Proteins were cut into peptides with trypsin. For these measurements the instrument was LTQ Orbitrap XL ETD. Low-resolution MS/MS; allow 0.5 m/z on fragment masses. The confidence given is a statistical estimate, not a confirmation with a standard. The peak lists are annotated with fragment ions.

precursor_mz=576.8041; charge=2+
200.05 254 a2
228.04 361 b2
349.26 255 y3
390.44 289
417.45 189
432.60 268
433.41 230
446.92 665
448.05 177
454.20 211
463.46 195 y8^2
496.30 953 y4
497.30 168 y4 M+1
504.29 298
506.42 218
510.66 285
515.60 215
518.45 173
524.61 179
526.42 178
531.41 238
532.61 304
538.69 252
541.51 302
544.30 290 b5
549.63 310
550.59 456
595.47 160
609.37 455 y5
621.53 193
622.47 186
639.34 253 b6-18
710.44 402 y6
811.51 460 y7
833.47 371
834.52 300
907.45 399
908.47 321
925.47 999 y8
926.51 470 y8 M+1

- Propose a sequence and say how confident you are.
  NLNTTIFSSR - 99%

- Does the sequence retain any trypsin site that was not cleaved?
  No site was missed.

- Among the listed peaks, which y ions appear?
  y3, y4, y5, y6, y7 and y8.

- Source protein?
  Mitochondrial carrier protein (TCDM_09355, V5B5N3), residues 74 to 83.

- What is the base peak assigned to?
  It is y8 at m/z 925.47: the last 8 residues (NTTIFSSR), charge 1+.